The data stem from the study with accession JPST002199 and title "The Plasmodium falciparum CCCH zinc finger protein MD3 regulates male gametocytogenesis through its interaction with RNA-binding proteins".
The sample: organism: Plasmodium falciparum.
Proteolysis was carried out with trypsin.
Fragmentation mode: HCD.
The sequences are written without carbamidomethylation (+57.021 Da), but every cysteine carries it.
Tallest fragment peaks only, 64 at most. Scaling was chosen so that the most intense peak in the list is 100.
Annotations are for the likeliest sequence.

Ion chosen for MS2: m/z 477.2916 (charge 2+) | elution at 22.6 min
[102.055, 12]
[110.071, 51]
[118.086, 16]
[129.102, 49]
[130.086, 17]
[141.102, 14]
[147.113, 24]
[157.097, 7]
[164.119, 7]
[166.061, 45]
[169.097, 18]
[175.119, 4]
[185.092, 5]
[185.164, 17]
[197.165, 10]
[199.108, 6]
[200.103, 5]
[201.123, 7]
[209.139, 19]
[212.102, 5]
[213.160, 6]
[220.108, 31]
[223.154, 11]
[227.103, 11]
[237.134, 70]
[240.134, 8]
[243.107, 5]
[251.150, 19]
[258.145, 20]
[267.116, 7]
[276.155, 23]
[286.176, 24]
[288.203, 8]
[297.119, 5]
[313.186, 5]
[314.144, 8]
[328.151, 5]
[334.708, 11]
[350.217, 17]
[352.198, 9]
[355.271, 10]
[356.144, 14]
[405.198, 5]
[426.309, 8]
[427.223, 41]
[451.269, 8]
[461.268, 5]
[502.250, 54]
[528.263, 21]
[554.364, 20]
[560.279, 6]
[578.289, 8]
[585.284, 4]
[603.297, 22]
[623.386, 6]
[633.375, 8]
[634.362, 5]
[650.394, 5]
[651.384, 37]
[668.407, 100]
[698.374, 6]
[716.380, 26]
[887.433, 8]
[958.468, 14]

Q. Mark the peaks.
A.
* 118.086 = y1
* 286.176 = y3
* 355.271 = b3
* 426.309 = b4
* 554.364 = b5
* 668.407 = b6
* 334.708 = b6 2+
* 650.394 = b6-H2O
* 651.384 = b6-NH3
* 313.186 = int. IAQ
* 314.144 = int. AQN

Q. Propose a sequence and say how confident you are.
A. KIIAQNPAV - very high

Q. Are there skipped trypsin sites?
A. 1, after K1.

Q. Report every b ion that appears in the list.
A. b3, b4, b5 and b6.